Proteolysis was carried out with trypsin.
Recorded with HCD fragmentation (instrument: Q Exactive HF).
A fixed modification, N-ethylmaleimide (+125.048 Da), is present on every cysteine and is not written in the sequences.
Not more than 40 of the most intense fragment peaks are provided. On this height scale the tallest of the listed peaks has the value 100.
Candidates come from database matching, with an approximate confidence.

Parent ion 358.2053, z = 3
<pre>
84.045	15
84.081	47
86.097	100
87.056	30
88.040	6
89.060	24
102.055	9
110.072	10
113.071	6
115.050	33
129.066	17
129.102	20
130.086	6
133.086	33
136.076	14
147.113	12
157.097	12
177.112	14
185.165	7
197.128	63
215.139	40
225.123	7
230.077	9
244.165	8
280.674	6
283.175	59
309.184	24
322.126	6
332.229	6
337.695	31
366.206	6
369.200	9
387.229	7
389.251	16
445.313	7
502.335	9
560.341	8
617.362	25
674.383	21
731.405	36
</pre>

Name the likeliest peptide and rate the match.
1. EIVGGDLK(+114.04)K, probability 0.99

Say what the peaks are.
Imm-E-H2O	84.045
Imm-K-NH3	84.081
Imm-L/I	86.097
int. GG-CO	87.056
Imm-D	88.040
a1	102.055
int. GG	115.050
y1-H2O	129.102
y1-NH3	130.086
y1	147.113
int. VG	157.097
a2	215.139
b2-H2O	225.123
int. GGD	230.077
y4 2+	309.184
y5 2+	337.695
y6 2+	366.206
y2	389.251
y3	502.335
y4	617.362
y5	674.383
y6	731.405

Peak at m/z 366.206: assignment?
Ion y6 2+ is the peak at m/z 366.206: the last 6 residues (GGDLKK), charge 2+.

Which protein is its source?
Protein disulfide-isomerase 1 (pdi-1, Q17967), residues 247 to 255.